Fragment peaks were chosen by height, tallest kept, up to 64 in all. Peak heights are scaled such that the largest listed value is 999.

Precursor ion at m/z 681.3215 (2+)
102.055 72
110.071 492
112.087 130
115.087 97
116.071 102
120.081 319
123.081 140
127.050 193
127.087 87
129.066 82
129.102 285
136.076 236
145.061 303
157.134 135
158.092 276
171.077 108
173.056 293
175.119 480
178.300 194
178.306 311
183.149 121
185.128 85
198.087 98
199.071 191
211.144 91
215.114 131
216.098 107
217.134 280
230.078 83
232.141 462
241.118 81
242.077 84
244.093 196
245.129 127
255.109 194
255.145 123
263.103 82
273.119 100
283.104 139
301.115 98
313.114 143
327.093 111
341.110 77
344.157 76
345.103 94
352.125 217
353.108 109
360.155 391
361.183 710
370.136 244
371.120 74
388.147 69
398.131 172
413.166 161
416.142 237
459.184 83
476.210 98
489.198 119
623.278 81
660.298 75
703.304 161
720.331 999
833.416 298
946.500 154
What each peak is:
y1	175.119
y2	232.141
y3	361.183
y4	476.210
y5	623.278
y6	720.331
y7	833.416
y8	946.500
b2	173.056
b4	345.103
b5	416.142
y1-NH3	158.092
y2-NH3	215.114
y3-NH3	344.157
y4-NH3	459.184
y6-NH3	703.304
b4-H2O	327.093
b5-H2O	398.131
a2	145.061
a5	388.147
internal GA	129.066
internal AI-CO	157.134
internal IP-CO	183.149
internal AI	185.128
internal IP	211.144
internal PF-CO	217.134
internal GN(+0.98)G	230.078
internal N(+0.98)GA	244.093
internal PF	245.129
internal FD	263.103
internal GN(+0.98)GA	301.115
internal PFD	360.155
internal PFDE	489.198
immonium E	102.055
immonium R-NH3	112.087
immonium F	120.081
Likeliest peptide: DGN(+0.98)GAIIPFDEGR (very strong)
Mods: deamidation on N3
Elemental formula: C58H88N16O22
Precursor error: +1.9 ppm
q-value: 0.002

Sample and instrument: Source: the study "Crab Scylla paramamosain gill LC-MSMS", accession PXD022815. The analysed material came from Scylla paramamosain. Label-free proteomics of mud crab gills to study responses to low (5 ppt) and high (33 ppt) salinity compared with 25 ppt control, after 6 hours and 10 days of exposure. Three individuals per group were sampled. The proteins underwent trypsin digestion. MS instrument: Orbitrap Fusion Lumos | fragmentation: HCD.